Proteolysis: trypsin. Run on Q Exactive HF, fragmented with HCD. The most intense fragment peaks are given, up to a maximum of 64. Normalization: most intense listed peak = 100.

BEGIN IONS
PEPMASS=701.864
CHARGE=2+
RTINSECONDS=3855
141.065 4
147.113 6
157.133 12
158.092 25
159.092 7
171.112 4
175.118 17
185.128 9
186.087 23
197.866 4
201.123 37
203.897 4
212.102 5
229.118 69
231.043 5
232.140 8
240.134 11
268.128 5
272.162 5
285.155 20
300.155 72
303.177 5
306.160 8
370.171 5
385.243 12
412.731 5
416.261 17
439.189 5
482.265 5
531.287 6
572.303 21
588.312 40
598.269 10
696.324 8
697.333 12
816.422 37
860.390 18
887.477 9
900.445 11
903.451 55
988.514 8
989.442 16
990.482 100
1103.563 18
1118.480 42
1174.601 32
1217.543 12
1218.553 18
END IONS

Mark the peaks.
175.118 y1
232.140 y2
303.177 y3
416.261 y4
531.287 y5
588.312 y6
816.422 y8
903.451 y9
990.482 y10
1103.563 y11
1174.601 y12
229.118 b2
300.155 b3
158.092 y1-NH3
482.265 b5-H2O
201.123 a2
272.162 a3
157.133 internal-AL-CO
185.128 internal-AL

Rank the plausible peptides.
* VEALSSLDGDLAGR 99%